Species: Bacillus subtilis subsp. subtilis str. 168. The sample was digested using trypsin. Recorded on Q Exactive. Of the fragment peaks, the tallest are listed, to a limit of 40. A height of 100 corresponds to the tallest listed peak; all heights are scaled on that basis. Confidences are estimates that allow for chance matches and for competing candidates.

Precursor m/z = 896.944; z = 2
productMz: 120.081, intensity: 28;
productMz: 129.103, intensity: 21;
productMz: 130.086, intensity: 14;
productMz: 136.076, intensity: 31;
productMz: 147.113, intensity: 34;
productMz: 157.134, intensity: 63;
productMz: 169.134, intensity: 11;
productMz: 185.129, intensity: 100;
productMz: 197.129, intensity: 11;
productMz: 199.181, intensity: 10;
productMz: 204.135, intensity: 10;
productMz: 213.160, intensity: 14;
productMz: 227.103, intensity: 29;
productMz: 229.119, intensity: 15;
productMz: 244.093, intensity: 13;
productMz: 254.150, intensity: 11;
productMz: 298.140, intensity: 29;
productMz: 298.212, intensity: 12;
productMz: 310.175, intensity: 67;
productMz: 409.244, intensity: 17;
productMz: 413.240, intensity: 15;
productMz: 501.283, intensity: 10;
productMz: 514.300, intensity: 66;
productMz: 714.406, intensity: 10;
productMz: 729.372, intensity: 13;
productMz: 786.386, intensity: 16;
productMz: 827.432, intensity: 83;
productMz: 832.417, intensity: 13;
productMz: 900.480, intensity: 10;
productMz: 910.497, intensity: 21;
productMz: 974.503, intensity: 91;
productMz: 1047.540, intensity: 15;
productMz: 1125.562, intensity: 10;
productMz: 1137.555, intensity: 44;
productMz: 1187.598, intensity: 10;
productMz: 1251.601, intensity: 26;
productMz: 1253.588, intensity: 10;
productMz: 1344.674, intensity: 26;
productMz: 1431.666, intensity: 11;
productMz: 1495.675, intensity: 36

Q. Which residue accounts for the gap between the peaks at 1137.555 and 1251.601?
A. The gap is 114.046, which matches asparagine (N), residue mass 114.043.

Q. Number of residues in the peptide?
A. Its length is 15 residues.

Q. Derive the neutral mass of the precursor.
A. Evaluating 2 × (m/z − 1.00728) gives 1791.873 Da.

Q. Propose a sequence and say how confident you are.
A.
1) ALLDENYFGTM[Oxidation]LVYK [99%]

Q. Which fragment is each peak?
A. b2 = 185.129 | y8 = 974.503 | y7 = 827.432 | y2 = 310.175 | a2 = 157.134 | y9 = 1137.555 | y12 = 1495.675 | y1 = 147.113 | Imm-Y = 136.076 | Imm-F = 120.081 | y10 = 1251.601 | y8-CH4SO = 910.497 | y1-H2O = 129.103 | y3 = 409.244 | internal LD = 229.119 | b4 = 413.240 | internal LV = 213.160 | y1-NH3 = 130.086 | internal EN = 244.093 | b3 = 298.212